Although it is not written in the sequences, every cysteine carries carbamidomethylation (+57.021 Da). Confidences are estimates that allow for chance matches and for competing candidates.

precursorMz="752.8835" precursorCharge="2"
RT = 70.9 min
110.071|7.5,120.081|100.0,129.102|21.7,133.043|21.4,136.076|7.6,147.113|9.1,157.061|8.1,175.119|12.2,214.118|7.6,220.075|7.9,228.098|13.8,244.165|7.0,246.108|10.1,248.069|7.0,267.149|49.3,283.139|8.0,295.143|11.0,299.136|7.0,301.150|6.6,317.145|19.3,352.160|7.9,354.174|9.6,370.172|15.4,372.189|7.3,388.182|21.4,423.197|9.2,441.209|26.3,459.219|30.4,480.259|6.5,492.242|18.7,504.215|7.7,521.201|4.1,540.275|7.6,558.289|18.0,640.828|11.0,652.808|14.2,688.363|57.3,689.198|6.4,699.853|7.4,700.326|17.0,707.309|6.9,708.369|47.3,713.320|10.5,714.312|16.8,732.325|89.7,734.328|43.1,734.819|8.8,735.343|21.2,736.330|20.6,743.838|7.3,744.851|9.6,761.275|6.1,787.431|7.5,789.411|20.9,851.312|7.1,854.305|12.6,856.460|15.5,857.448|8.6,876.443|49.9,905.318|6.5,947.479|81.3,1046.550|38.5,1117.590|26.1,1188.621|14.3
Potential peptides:
* SSAAAAVASTPVSSNGK - confident, 99%
Modifications: none; Calculated mass: 1503.7529 Da; Observed mass: 1503.752 Da; Residues whose order the peaks leave open: S1-A3, P11-V12, S13-G16
Ions assigned:
110.071|7.5 unknown,120.081|100.0 unknown,129.102|21.7 y1-H2O,133.043|21.4 unknown,136.076|7.6 unknown,147.113|9.1 y1,157.061|8.1 b2-H2O,175.119|12.2 unknown,214.118|7.6 AAA internal,220.075|7.9 unknown,228.098|13.8 b3-H2O,244.165|7.0 unknown,246.108|10.1 b3,248.069|7.0 unknown,267.149|49.3 unknown,283.139|8.0 unknown,295.143|11.0 unknown,299.136|7.0 b4-H2O,301.150|6.6 y3-NH3,317.145|19.3 b4,352.160|7.9 unknown,354.174|9.6 unknown,370.172|15.4 b5-H2O,372.189|7.3 unknown,388.182|21.4 b5,423.197|9.2 unknown,441.209|26.3 b6-H2O,459.219|30.4 b6,480.259|6.5 unknown,492.242|18.7 y5,504.215|7.7 unknown,521.201|4.1 unknown,540.275|7.6 b7-H2O,558.289|18.0 b7,640.828|11.0 unknown,652.808|14.2 unknown,688.363|57.3 y7,689.198|6.4 unknown,699.853|7.4 unknown,700.326|17.0 unknown,707.309|6.9 unknown,708.369|47.3 unknown,713.320|10.5 unknown,714.312|16.8 unknown,732.325|89.7 unknown,734.328|43.1 unknown,734.819|8.8 unknown,735.343|21.2 unknown,736.330|20.6 unknown,743.838|7.3 unknown,744.851|9.6 unknown,761.275|6.1 unknown,787.431|7.5 unknown,789.411|20.9 y8,851.312|7.1 unknown,854.305|12.6 unknown,856.460|15.5 unknown,857.448|8.6 unknown,876.443|49.9 y9,905.318|6.5 unknown,947.479|81.3 y10,1046.550|38.5 y11,1117.590|26.1 y12,1188.621|14.3 y13

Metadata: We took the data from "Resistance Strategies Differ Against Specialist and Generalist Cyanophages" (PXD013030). Sample details: organism: Synechococcus; treatment: cyanophage infection. Proteins were proteolysed with trypsin. Peptides were fragmented with HCD and the spectra were recorded on Q Exactive.